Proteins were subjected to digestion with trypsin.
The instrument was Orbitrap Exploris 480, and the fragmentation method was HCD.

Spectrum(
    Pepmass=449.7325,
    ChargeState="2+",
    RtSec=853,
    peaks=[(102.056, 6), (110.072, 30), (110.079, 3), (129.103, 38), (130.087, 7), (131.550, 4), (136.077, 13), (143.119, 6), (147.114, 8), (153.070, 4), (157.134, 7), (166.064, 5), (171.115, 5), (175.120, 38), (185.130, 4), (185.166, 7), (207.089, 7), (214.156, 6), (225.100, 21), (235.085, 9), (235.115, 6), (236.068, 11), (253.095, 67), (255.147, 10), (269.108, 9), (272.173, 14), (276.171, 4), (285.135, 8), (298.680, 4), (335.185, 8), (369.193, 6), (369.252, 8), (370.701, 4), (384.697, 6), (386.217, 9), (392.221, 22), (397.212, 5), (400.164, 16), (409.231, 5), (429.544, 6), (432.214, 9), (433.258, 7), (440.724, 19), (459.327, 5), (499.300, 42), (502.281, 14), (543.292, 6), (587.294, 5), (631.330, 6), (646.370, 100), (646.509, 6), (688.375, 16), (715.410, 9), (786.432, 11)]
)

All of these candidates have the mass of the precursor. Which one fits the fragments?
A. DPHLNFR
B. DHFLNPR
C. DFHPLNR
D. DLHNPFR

B fits best. Matches (b and y ions) = 2 for A, 8 for B, 4 for C and 2 for D.

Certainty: 0.99
Fragment matches:
110.072: imm. H
175.120: y(1)
225.100: a(2)
235.085: b(2)-H2O
253.095: b(2)
255.147: y(2)-NH3
272.173: y(2)
285.135: int(HF)
369.193: y(3)-NH3
386.217: y(3)
392.221: y(6) 2+
400.164: b(3)
440.724: precursor-H2O 2+
499.300: y(4)
646.370: y(5)